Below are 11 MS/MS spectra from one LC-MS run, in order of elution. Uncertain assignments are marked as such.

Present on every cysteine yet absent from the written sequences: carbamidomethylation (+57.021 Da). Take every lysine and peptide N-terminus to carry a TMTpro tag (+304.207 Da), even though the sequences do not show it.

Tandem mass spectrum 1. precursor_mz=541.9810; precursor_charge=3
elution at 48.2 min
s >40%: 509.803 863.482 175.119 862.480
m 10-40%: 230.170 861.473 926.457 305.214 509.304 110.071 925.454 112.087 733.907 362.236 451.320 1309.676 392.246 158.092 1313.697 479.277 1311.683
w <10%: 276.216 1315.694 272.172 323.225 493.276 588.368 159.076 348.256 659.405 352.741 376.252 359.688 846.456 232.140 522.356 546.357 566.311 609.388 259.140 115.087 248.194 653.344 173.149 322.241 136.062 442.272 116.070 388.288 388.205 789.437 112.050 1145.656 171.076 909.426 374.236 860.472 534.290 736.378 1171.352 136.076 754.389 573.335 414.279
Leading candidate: SSPQTDKPR [90%]
Labelled peaks:
175.119,y1
272.172,y2
352.741,y3^2
1145.656,y7
573.335,y7^2
392.246,b1
479.277,b2
158.092,y1-NH3
112.087,immonium R-NH3
305.214,cleaved tag

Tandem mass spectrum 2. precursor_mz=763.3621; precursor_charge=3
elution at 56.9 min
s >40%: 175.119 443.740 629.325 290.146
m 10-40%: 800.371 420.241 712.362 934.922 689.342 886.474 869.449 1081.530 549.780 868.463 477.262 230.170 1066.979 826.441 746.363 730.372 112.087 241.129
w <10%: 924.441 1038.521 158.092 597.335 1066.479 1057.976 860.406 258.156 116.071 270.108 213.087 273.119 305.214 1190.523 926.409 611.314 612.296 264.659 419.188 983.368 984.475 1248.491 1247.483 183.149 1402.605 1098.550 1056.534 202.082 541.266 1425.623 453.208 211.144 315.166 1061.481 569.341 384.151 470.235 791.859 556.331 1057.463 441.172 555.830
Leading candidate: DGPDGNSNEPDTRPLEDR [99%]
Labelled peaks:
175.119,y1
290.146,y2
419.188,y3
629.325,y5
315.166,y5^2
886.474,y7
443.740,y7^2
1098.550,y9
549.780,y9^2
800.371,y14^2
934.922,y17^2
420.241,b1
477.262,b2
689.342,b4
746.363,b5
860.406,b6
1061.481,b8
1190.523,b9
1402.605,b11
158.092,y1-NH3
273.119,y2-NH3
611.314,y5-H2O
612.296,y5-NH3
868.463,y7-H2O
869.449,y7-NH3
984.475,y8-NH3
1081.530,y9-NH3
541.266,y9-NH3^2
791.859,y14-NH3^2
926.409,y17-NH3^2
183.149,int. PL-CO
202.082,int. NS
211.144,int. PL
213.087,int. PD
258.156,int. TR
270.108,int. GPD
384.151,int. PDGN
470.235,int. PDTR
112.087,immonium R-NH3
305.214,cleaved tag

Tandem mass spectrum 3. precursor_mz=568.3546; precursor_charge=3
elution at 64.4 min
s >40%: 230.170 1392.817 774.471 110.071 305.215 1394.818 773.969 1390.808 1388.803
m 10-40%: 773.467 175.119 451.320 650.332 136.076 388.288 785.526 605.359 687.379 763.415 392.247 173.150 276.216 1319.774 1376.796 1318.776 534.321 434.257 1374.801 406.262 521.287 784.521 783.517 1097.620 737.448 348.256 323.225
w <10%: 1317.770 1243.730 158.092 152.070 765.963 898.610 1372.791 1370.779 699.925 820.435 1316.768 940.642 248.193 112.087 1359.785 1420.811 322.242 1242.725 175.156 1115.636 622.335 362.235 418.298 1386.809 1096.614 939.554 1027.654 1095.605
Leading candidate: SEEIGKK [85%] / something else [15%]
Labelled peaks:
451.320,y1
940.642,y3
392.247,b1
521.287,b2
650.332,b3
763.415,b4
820.435,b5
622.335,a3
305.215,cleaved tag

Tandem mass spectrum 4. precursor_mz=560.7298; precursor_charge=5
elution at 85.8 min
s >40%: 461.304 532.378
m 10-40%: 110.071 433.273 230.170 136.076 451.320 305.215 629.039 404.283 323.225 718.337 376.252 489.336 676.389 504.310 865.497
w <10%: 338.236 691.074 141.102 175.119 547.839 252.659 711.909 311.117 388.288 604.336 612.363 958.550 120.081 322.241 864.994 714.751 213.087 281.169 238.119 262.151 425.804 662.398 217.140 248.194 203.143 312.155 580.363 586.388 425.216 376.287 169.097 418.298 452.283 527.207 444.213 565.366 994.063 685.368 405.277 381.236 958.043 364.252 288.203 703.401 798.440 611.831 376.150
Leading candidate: QAGPASVPLRTEEEFKK [90%]
Labelled peaks:
451.320,y1
629.039,y10^3
691.074,y12^3
714.751,y13^3
433.273,b1
504.310,b2
798.440,b6-H2O
405.277,a1
120.081,immonium F
305.215,cleaved tag

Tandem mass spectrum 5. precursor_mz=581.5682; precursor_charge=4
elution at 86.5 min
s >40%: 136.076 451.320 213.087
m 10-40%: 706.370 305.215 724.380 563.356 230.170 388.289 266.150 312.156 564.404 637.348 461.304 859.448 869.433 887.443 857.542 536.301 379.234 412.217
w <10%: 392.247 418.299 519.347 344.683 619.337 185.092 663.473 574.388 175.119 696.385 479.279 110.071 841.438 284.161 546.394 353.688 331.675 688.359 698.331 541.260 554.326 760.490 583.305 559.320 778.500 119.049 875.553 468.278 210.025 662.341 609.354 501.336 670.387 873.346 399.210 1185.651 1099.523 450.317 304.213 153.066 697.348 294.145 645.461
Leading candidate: YDGGSSINNYIVEKR [90%]
Labelled peaks:
175.119,y1
304.213,y2^2
670.387,y8^2
619.337,y14^3
468.278,b1
583.305,b2
697.348,b4
136.076,immonium Y
305.215,cleaved tag

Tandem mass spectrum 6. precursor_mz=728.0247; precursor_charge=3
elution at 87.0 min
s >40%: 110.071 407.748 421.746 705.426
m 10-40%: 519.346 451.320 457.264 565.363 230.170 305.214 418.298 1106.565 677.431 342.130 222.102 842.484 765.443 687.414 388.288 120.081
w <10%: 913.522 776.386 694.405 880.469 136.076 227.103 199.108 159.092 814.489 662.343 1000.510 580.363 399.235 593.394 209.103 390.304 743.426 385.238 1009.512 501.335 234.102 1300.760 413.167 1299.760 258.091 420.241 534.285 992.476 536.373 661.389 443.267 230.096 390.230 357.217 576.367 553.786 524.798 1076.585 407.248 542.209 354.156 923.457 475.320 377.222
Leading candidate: DNQNFCVPCYEK [90%]
Labelled peaks:
451.320,y1
580.363,y2
743.426,y3
1000.510,y5
420.241,b1
534.285,b2
662.343,b3
776.386,b4
923.457,b5
120.081,immonium F
136.076,immonium Y
305.214,cleaved tag
Further peaks fit a co-eluting peptide: LTWHAYPEDAENK, charge 3, m/z 728.05; its peaks: b2 519.346, y2 565.363, y3 694.405, b3 705.426, y4 765.443, b4 842.484, y5 880.469, b5 913.522, y6 1009.512, b6 1076.585, y7 1106.565

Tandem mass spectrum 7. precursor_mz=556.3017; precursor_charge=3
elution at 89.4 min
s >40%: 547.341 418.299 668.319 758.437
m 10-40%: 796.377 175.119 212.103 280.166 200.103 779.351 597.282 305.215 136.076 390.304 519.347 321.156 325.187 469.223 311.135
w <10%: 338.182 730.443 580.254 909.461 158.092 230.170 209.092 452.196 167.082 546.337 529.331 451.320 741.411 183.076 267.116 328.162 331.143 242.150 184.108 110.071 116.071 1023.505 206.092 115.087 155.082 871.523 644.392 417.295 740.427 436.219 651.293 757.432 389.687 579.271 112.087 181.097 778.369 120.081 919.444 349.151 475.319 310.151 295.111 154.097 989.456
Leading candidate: LEPNLQAQMYR [99%]
Labelled peaks:
175.119,y1
338.182,y2
469.223,y3
597.282,y4
668.319,y5
796.377,y6
909.461,y7
1023.505,y8
418.299,b1
547.341,b2
644.392,b3
758.437,b4
871.523,b5
158.092,y1-NH3
321.156,y2-NH3
452.196,y3-NH3
579.271,y4-H2O
580.254,y4-NH3
651.293,y5-NH3
779.351,y6-NH3
529.331,b2-H2O
740.427,b4-H2O
741.411,b4-NH3
390.304,a1
519.347,a2
730.443,a4
184.108,int. PN-CO
200.103,int. QA
212.103,int. PN
242.150,int. LQ
267.116,int. MY-CO
295.111,int. MY
325.187,int. PNL
328.162,int. QAQ
331.143,int. AQM
112.087,immonium R-NH3
136.076,immonium Y
305.215,cleaved tag

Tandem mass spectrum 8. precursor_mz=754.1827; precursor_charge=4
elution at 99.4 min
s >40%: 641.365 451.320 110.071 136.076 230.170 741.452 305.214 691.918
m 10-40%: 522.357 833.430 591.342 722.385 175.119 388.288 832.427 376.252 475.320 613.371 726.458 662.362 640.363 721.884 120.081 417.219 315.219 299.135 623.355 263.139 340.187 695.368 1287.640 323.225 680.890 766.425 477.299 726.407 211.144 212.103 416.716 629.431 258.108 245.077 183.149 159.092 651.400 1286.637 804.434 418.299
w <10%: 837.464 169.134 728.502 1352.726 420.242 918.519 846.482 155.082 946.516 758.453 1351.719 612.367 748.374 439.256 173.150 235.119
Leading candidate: AASGYPVKVPLEVQEADEAK [90%]
Labelled peaks:
451.320,y1
522.357,y2
651.400,y3
766.425,y4
837.464,y5
376.252,b1
591.342,b4
691.918,b8^2
741.452,b9^2
340.187,int. PLE
439.256,int. VPLE
629.431,int. PVK
728.502,int. PVKV
136.076,immonium Y
305.214,cleaved tag

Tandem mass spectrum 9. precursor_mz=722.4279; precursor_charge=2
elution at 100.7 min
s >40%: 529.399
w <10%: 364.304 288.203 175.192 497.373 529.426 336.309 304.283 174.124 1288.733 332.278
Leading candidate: LLQAPDVDLR [60%] / something else [40%]
Labelled peaks:
288.203,y2

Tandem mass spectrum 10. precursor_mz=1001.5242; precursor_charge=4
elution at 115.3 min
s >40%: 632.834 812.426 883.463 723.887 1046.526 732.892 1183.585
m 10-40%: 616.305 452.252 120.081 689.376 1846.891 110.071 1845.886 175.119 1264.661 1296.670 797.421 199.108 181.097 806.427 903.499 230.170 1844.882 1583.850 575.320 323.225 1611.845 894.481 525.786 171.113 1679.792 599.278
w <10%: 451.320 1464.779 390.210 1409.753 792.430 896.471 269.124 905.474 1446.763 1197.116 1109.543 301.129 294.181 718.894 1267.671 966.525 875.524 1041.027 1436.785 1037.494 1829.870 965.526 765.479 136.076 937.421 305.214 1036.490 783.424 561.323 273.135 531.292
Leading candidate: RQQADFVDLSFPTISSTGPNGAIIHYAPVPETNR [99%]
Labelled peaks:
175.119,y1
390.210,y3
616.305,y5
812.426,y7
883.463,y8
1046.526,y9
1183.585,y10
1296.670,y11
1409.753,y12
1041.027,y20^2
903.499,b5
452.252,b5^2
525.786,b6^2
575.320,b7^2
1264.661,b8
632.834,b8^2
689.376,b9^2
1464.779,b10
732.892,b10^2
1611.845,b11
806.427,b11^2
905.474,b13^2
599.278,y5-NH3
1446.763,b10-H2O
723.887,b10-H2O^2
797.421,b11-H2O^2
896.471,b13-H2O^2
1436.785,a10
1583.850,a11
171.113,int. PT-CO
181.097,int. PT-H2O
199.108,int. PT
269.124,int. GPN
273.135,int. HY-CO
294.181,int. PVP
301.129,int. HY
110.071,immonium H
120.081,immonium F
136.076,immonium Y
305.214,cleaved tag

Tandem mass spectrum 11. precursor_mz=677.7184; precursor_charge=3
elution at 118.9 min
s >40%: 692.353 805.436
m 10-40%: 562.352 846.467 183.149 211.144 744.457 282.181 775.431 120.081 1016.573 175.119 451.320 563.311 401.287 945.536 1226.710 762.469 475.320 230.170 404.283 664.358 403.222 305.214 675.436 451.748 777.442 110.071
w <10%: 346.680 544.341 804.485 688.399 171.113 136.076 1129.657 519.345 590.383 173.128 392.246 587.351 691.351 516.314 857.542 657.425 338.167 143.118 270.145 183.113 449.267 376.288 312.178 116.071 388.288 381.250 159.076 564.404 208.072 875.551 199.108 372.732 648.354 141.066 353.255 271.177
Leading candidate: SGNELPLAVASTADLIR [99%]
Labelled peaks:
175.119,y1
401.287,y3
516.314,y4
587.351,y5
688.399,y6
775.431,y7
846.467,y8
945.536,y9
1016.573,y10
1129.657,y11
1226.710,y12
392.246,b1
449.267,b2
563.311,b3
692.353,b4
805.436,b5
271.177,y2-NH3
664.358,a4
777.442,a5
141.066,int. AS-H2O
143.118,int. AV-CO
159.076,int. AS
171.113,int. AV
183.149,int. LP-CO
211.144,int. LP
282.181,int. PLA
381.250,int. PLAV
305.214,cleaved tag

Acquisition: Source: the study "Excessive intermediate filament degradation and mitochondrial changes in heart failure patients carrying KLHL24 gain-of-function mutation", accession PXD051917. Sample origin: Homo sapiens. enzyme=trypsin. For these measurements the instrument was Orbitrap Exploris 480 and fragmentation was done by HCD.